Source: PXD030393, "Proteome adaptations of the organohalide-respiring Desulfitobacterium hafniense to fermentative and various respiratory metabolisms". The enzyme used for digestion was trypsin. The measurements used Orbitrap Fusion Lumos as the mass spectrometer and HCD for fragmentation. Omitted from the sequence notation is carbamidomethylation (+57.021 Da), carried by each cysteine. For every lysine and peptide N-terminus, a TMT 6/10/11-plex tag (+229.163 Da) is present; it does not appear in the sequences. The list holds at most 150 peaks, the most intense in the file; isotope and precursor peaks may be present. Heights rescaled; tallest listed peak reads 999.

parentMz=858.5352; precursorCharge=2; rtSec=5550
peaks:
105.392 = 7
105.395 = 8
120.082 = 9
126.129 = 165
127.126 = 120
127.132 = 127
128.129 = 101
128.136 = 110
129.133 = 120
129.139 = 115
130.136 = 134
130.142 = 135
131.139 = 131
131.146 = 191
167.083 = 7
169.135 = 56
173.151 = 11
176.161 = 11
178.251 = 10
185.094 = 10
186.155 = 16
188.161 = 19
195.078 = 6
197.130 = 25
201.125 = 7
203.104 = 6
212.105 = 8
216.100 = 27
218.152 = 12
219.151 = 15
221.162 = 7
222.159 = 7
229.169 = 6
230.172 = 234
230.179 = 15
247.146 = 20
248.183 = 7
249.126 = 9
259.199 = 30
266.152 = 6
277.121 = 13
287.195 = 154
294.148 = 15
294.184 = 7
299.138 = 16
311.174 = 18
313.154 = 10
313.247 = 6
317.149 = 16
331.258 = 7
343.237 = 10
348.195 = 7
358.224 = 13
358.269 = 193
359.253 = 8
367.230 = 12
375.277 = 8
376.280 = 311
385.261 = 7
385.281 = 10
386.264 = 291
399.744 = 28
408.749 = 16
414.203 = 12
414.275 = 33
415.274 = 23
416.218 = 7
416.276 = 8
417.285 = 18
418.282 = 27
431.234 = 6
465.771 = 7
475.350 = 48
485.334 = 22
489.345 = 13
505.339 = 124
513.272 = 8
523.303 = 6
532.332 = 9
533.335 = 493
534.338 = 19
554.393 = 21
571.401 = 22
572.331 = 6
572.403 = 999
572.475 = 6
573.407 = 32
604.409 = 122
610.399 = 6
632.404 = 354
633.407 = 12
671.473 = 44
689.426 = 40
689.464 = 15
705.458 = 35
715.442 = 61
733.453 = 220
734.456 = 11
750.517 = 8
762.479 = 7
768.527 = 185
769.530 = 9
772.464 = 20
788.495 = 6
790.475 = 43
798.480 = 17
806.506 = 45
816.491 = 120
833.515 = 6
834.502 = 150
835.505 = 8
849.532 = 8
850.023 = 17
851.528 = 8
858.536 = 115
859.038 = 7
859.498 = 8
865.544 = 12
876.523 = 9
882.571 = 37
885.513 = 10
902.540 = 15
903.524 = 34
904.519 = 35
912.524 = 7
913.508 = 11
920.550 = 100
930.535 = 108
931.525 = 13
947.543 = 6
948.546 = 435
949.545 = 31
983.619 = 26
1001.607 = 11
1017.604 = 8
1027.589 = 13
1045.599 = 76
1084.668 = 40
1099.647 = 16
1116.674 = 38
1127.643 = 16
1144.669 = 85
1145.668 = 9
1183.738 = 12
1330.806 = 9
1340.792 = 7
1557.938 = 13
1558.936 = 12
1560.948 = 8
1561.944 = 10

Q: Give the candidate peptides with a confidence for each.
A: GVFVTTNPVPVK
Chance of being right: 0.99

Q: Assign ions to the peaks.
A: 376.28 = y1; 475.35 = y2; 572.40 = y3; 671.47 = y4; 768.53 = y5; 882.57 = y6; 983.62 = y7; 1084.67 = y8; 1183.74 = y9; 1330.81 = y10; 715.44 = y11++; 287.20 = b1; 386.26 = b2; 533.34 = b3; 632.40 = b4; 733.45 = b5; 834.50 = b6; 948.55 = b7; 1045.60 = b8; 1144.67 = b9; 1340.79 = b11; 359.25 = y1-NH3; 554.39 = y3-H2O; 865.54 = y6-NH3; 816.49 = b6-H2O; 930.54 = b7-H2O; 931.53 = b7-NH3; 1027.59 = b8-H2O; 1127.64 = b9-NH3; 259.20 = a1; 358.27 = a2; 505.34 = a3; 604.41 = a4; 705.46 = a5; 806.51 = a6; 920.55 = a7; 1017.60 = a8; 1116.67 = a9; 849.53 = p-H2O++; 850.02 = p-NH3++; 858.54 = p++; 169.14 = internal PV-CO; 185.09 = internal TT-H2O; 197.13 = internal PV; 201.13 = internal VT; 203.10 = internal TT; 212.11 = internal NP; 216.10 = internal TN; 219.15 = internal VF-CO; 247.15 = internal VF; 294.18 = internal PVP; 299.14 = internal TTN-H2O; 311.17 = internal NPV; 313.15 = internal TNP; 317.15 = internal TTN; 348.20 = internal FVT; 414.20 = internal TTNP; 416.22 = internal VTTN; 120.08 = Imm-F; 230.17 = intact tag; 126.13 = tag reporter; 127.13 = tag reporter; 127.13 = tag reporter; 128.13 = tag reporter; 128.14 = tag reporter; 129.13 = tag reporter; 129.14 = tag reporter; 130.14 = tag reporter; 130.14 = tag reporter; 131.14 = tag reporter; 131.15 = tag reporter; 534.34 = b3 isotope; 573.41 = y3 isotope; 633.41 = b4 isotope; 734.46 = b5 isotope; 769.53 = y5 isotope; 835.51 = b6 isotope; 859.04 = p++ isotope; 949.55 = b7 isotope; 1145.67 = b9 isotope

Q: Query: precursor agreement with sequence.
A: Theoretical m/z = 858.5266, thus error = +10.0 ppm.

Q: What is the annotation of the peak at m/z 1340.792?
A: m/z 1340.792 represents b11, namely the first 11 residues (GVFVTTNPVPV), charge 1+.

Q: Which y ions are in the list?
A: y1, y2, y3, y4, y5, y6, y7, y8, y9, y10 and y11.

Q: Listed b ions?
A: b1, b2, b3, b4, b5, b6, b7, b8, b9 and b11.